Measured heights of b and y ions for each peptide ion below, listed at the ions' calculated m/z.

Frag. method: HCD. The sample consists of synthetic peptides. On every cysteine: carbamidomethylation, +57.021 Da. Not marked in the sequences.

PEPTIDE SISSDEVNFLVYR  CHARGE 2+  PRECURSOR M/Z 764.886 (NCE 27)
175.119 <9> = y1
201.123 <53> = b2
288.155 <15> = b3
338.182 <37> = y2
375.187 <1> = b4
437.251 <29> = y3
490.214 <9> = b5
550.335 <23> = y4
577.796 <1> = y9^2+
619.257 <3> = b6
664.828 <5> = y11^2+
697.403 <18> = y5
718.325 <3> = b7
811.446 <66> = y6
910.515 <39> = y7
979.437 <3> = b9
1039.557 <27> = y8
1092.521 <1> = b10
1154.584 <29> = y9
1241.616 <33> = y10
1328.648 <100> = y11

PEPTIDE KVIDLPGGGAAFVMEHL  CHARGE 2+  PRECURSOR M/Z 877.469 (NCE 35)
132.102 <2> = y1
228.171 <14> = b2
269.161 <74> = y2
341.255 <38> = b3
398.203 <16> = y3
456.282 <40> = b4
529.244 <24> = y4
569.366 <45> = b5
593.290 <16> = y12^2+
628.312 <18> = y5
775.381 <14> = y6
811.922 <5> = b16^2+
846.418 <10> = y7
974.476 <6> = y9
979.557 <11> = b11
1031.498 <9> = y10
1088.519 <15> = y11
1126.625 <12> = b12
1185.572 <100> = y12
1225.694 <7> = b13
1298.656 <10> = y13
1413.683 <7> = y14

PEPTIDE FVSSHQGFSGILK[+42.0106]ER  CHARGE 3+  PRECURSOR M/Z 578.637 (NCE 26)
175.119 <2> = y1
247.144 <12> = b2
294.179 <7> = y4^2+
304.162 <5> = y2
350.721 <2> = y5^2+
474.267 <21> = y3
517.738 <2> = b10^2+
587.351 <42> = y4
657.352 <13> = y11^2+
686.326 <2> = b6
700.435 <5> = y5
700.868 <4> = y12^2+
743.347 <3> = b7
744.384 <100> = y13^2+
757.457 <16> = y6
793.918 <14> = y14^2+
844.489 <15> = y7
890.416 <5> = b8
977.448 <2> = b9
991.557 <2> = y8
1034.469 <14> = b10
1048.579 <9> = y9
1147.553 <6> = b11
1176.637 <5> = y10

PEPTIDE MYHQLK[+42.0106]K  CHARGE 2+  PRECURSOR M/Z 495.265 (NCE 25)
147.113 <12> = y1
295.111 <10> = b2
317.218 <8> = y2
348.214 <100> = y5^2+
422.213 <2> = b6^2+
429.745 <28> = y6^2+
430.302 <9> = y3
432.170 <19> = b3
558.361 <21> = y4
560.229 <6> = b4
673.313 <5> = b5
695.420 <39> = y5
843.418 <11> = b6
858.483 <9> = y6

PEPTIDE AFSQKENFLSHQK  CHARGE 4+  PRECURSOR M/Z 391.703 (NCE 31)
147.113 <13> = y1
206.619 <2> = y3^2+
219.113 <16> = b2
250.135 <4> = y4^2+
275.171 <27> = y2
306.677 <4> = y5^2+
380.211 <4> = y6^2+
412.230 <25> = y3
437.233 <2> = y7^2+
449.233 <7> = y11^3+
473.233 <8> = b12^3+
499.262 <100> = y4
501.754 <4> = y8^2+
565.801 <23> = y9^2+
612.346 <41> = y5
629.831 <2> = y10^2+
673.347 <12> = y11^2+
759.415 <9> = y6
873.458 <9> = y7
1002.500 <8> = y8
1130.595 <2> = y9

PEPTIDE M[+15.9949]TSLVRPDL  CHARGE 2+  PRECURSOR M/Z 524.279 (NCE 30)
249.090 <54> = b2
336.122 <10> = b3
344.182 <18> = y3
500.283 <41> = y4
599.351 <63> = y5
704.376 <9> = b6
712.435 <43> = y6
799.467 <100> = y7
900.515 <27> = y8

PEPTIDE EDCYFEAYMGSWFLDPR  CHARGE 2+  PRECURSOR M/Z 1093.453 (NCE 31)
175.119 <4> = y1
272.172 <100> = y2
387.199 <2> = y3
405.107 <10> = b3
568.171 <2> = b4
647.351 <4> = y5
715.239 <4> = b5
833.430 <4> = y6
915.319 <1> = b7
920.462 <1> = y7
977.484 <17> = y8
1078.382 <2> = b8
1108.524 <13> = y9
1271.588 <11> = y10
1342.625 <10> = y11
1471.667 <6> = y12

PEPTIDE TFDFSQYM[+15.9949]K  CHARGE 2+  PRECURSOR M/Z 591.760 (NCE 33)
147.113 <23> = y1
249.123 <49> = b2
294.148 <37> = y2
364.150 <51> = b3
410.189 <5> = y6^2+
457.212 <45> = y3
585.270 <11> = y4
672.302 <51> = y5
819.371 <44> = y6
934.398 <100> = y7
1081.466 <8> = y8

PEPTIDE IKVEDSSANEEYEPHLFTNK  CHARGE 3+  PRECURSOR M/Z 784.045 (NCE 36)
131.081 <3> = y2^2+
147.113 <17> = y1
242.186 <43> = b2
255.140 <1> = y4^2+
261.156 <26> = y2
341.255 <27> = b3
362.203 <32> = y3
380.211 <21> = y6^2+
428.737 <20> = y7^2+
470.297 <7> = b4
472.738 <1> = b9^2+
509.272 <53> = y4
537.259 <4> = b10^2+
585.324 <9> = b5
622.356 <40> = y5
672.356 <4> = b6
759.415 <28> = y6
760.854 <1> = y12^2+
796.360 <1> = b14^2+
830.425 <8> = b8
856.468 <100> = y7
864.889 <3> = b15^2+
944.468 <11> = b9
985.510 <11> = y8
1045.489 <2> = b18^2+
1054.974 <1> = y18^2+
1073.511 <8> = b10
1148.573 <21> = y9
1202.554 <10> = b11
1277.616 <11> = y10
1365.617 <3> = b12
1406.659 <6> = y11
1494.659 <3> = b13
1520.702 <7> = y12
1591.739 <3> = y13

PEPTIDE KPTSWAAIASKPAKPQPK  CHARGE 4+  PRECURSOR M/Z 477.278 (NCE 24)
147.113 <2> = y1
226.155 <2> = b2
235.142 <3> = y4^2+
244.166 <4> = y2
300.661 <6> = b5^2+
336.179 <8> = b6^2+
351.213 <6> = y10^3+
371.698 <11> = b7^2+
383.235 <4> = y7^2+
388.908 <22> = y11^3+
412.587 <19> = y12^3+
414.235 <4> = b4
428.240 <4> = b8^2+
436.266 <8> = y13^3+
447.282 <2> = y8^2+
463.758 <3> = b9^2+
469.277 <8> = y4
490.798 <18> = y9^2+
526.317 <100> = y10^2+
582.859 <62> = y11^2+
587.333 <2> = b17^3+
593.337 <15> = y17^3+
600.314 <13> = b5
618.377 <49> = y12^2+
653.896 <9> = y13^2+
671.351 <26> = b6
742.388 <28> = b7
765.462 <8> = y7
855.472 <2> = b8